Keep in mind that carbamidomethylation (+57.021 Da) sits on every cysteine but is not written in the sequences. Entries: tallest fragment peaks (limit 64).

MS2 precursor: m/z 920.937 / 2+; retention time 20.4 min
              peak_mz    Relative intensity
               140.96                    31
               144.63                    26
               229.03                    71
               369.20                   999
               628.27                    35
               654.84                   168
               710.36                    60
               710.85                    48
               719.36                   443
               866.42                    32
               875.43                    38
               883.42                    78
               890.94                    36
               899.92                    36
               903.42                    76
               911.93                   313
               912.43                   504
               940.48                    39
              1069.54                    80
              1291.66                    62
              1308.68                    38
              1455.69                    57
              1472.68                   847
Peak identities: y(3) = 369.20, y(6) = 628.27, y(12) = 1308.68, y(12)(2+) = 654.84, y(13)(2+) = 719.36, b(13) = 1472.68, b(15)(2+) = 883.42, y(12)-NH3 = 1291.66, y(13)-H2O(2+) = 710.36, y(13)-NH3(2+) = 710.85, precursor-H2O(2+) = 911.93, precursor-NH3(2+) = 912.43
Assignment: KCDEPILSNRSGDHRG (confidence 0.90)
Modified residues: only the fixed ones; Formula: C73H121N27O27S; Bond coverage: 5 of 15; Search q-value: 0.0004; From protein: Phosphatidylethanolamine-binding protein 1 (PEBP1, P30086); Residues: 132-147

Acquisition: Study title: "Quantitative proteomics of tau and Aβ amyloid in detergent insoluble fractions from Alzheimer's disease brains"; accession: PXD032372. Origin (species): Homo sapiens. Sample details: material: frontal cortex; clinical group: Alzheimer's disease. Digestion was done with Lys-N. MS/MS on Orbitrap Eclipse, fragmentation by HCD.